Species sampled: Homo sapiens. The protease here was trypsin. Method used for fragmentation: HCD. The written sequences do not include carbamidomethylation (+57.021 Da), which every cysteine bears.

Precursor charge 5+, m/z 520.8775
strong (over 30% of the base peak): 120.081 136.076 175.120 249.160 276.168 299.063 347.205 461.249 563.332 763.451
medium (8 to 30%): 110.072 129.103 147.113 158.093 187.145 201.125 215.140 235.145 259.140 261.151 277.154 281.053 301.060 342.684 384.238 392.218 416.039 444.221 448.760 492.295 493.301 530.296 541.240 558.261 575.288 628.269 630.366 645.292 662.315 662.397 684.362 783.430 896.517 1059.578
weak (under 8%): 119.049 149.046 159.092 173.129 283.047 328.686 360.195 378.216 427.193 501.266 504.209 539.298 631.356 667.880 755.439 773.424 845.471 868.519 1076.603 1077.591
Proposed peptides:
  RLNHYVLYKAVQGFFTSNNATR at M+1 90%
PTMs: none; Calculated monoisotopic mass: 2598.3455 Da; Matched intensity: 61%; Cleavages seen: 12 of 21; Organism: Homo sapiens; Observed mass: 2599.351 Da (M+1 peak); Order not fixed by the main ion series: R1-N3, K9-F14, F15-S17
Ions assigned: 110.072 immonium H | 120.081 immonium F | 136.076 immonium Y | 158.093 y1-17 | 175.120 y1 | 249.160 internal LY-28 | 259.140 y2-17 | 261.151 b4^2+ | 276.168 y2 | 277.154 internal LY | 342.684 b5^2+ | 347.205 y3 | 384.238 b3 | 392.218 b6^2+ | 444.221 y4-17 | 448.760 b7^2+ | 461.249 y4 | 530.296 b8^2+ | 558.261 y5-17 | 575.288 y5 | 645.292 y6-17 | 684.362 b5 | 755.439 a6 | 783.430 b6 | 845.471 b14^2+ | 868.519 a7 | 896.517 b7 | 1059.578 b8